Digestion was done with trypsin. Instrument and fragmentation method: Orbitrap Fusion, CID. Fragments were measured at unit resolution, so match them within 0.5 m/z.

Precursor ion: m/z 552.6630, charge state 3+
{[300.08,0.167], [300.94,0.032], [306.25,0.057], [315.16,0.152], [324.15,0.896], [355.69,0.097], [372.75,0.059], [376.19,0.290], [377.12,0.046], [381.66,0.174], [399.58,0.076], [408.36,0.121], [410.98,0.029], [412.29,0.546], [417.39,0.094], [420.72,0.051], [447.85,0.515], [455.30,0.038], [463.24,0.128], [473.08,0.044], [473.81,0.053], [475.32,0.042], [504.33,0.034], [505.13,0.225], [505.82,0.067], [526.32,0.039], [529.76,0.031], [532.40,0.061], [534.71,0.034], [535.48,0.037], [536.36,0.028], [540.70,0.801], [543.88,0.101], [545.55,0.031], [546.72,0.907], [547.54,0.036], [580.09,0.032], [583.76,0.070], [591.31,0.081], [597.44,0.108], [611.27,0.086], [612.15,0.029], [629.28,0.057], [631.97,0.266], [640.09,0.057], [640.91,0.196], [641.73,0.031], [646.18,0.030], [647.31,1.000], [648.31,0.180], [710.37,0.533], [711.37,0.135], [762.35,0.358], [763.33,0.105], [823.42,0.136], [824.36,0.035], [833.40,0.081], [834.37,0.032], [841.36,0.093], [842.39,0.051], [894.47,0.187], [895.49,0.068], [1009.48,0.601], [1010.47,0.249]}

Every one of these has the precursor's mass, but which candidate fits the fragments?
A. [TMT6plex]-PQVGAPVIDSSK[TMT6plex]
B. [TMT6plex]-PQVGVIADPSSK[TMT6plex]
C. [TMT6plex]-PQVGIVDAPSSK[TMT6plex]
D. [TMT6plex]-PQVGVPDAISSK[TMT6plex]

Candidate B. Ion matches (b and y): 4 for A, 15 for B, 10 for C and 6 for D.

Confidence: 99%
What each peak is: y4++ 324.15 | b5++ 355.69 | y1 376.19 | y1 isotope 377.12 | y5++ 381.66 | y6-H2O++ 408.36 | b6++ 412.29 | y6++ 417.39 | b7++ 447.85 | b2 455.30 | y2 463.24 | y7++ 473.81 | b8++ 505.13 | a3 526.32 | parent-H2O+++ 546.72 | b10++ 597.44 | b4 611.27 | b4 isotope 612.15 | y4-H2O 629.28 | b11-H2O++ 631.97 | b11++ 640.91 | y4 647.31 | y4 isotope 648.31 | b5 710.37 | b5 isotope 711.37 | y5 762.35 | y5 isotope 763.33 | b6 823.42 | b6 isotope 824.36 | y6 833.40 | y6 isotope 834.37 | b7 894.47 | b7 isotope 895.49 | b8 1009.48 | b8 isotope 1010.47